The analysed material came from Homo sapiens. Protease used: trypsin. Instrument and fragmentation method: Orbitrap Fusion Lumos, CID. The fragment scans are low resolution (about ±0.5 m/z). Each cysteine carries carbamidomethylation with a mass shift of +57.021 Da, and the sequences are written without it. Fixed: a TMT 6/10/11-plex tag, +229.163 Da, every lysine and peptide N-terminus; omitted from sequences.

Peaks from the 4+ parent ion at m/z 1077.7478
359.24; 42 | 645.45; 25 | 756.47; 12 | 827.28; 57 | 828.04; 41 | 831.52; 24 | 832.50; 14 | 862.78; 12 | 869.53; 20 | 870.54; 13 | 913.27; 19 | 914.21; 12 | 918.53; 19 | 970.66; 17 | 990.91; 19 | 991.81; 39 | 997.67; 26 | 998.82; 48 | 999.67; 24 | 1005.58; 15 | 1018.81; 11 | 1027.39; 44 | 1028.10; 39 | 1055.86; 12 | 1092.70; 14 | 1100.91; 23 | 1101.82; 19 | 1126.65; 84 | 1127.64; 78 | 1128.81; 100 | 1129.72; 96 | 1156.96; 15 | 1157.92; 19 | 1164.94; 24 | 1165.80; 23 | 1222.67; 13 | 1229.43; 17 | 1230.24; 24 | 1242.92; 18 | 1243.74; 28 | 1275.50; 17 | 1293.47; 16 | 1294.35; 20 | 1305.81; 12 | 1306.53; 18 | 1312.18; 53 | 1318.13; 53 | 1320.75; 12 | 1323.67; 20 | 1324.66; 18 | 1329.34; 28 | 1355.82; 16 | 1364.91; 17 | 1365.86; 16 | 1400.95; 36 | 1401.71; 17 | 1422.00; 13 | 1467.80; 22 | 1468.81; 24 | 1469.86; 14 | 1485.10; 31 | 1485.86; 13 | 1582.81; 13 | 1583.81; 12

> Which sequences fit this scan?
M[Oxidation]YTDIQEPMLNAAQEQFGGNPFASVGSSSSSGEGTQPSR (98%)

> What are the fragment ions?
1128.81 = b17^2; 1126.65 = b7; 998.82 = y21^2; 1027.39 = y22^2; 359.24 = y3; 997.67 = b6; 645.45 = y6; 831.52 = y8; 1468.81 = y30-H2O^2; 1164.94 = y24^2; 1100.91 = y23^2; 1467.80 = b10; 869.53 = b5; 1323.67 = y14; 918.53 = y9; 913.27 = y19^2; 1324.66 = y14 M+1; 1242.92 = b20^2; 1229.43 = y25^2; 1364.91 = b22^2; 1293.47 = y26^2; 1005.58 = y10; 1092.70 = y11; 832.50 = y8 M+1; 870.54 = b5 M+1; 1582.81 = y32-H2O^2; 756.47 = b4

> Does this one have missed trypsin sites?
The peptide contains none.

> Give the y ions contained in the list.
y3, y6, y8, y9, y10, y11, y14, y19, y21, y22, y23, y24, y25 and y26.